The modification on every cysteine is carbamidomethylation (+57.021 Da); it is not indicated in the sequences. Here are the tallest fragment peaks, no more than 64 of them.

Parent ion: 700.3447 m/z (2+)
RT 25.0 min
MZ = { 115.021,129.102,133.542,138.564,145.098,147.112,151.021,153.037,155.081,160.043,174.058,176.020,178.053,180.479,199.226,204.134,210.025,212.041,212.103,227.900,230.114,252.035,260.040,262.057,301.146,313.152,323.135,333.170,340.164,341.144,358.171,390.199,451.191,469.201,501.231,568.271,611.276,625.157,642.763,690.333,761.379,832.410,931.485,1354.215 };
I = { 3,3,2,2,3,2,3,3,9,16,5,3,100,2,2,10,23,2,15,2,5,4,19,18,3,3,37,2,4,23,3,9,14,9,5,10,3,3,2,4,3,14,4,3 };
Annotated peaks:
y(1)+ +K: 147.112
y(2)+ +G: 204.134
y(3)+ +E: 333.170
y(4)+ +G: 390.199
y(7)+ +TAQ: 690.333
y(8)+ +A: 761.379
y(9)+ +A: 832.410
y(10)+ +V: 931.485
b(4)+: 341.144
b(5)+ +Q: 469.201
b(6)+ +V: 568.271
y(1)-H2O+: 129.102
y(5)-NH3+: 501.231
b(4)-H2O+: 323.135
b(5)-H2O+: 451.191
a(3)+: 212.103
a(4)+: 313.152
GAT internal: 230.114
GATQ internal: 358.171
Call: [-17.0265]-QGATQVAATAQGEGK [0.99]
Formula: C57H94N18O23; Precursor mass error: +0.7 ppm; Explained intensity: 42%; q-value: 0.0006; Measured neutral mass: 1398.675 Da

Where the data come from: Derived from Xenopus laevis. The study isolates L-bodies, RNA-protein condensates involved in RNA localization in Xenopus oocytes, and characterizes their proteome. Cross-linked stage II oocyte lysate was separated by size-exclusion chromatography, and void-volume fraction pools were immunoprecipitated with antibodies against an hnRNP protein or Staufen, or with control IgG, for LC-MS/MS. Recorded for this sample: material: oocyte lysate, cross-linked, size-exclusion void-volume fractions; time: stage II oocyte. Protein cleavage by trypsin. Instrument: Q Exactive.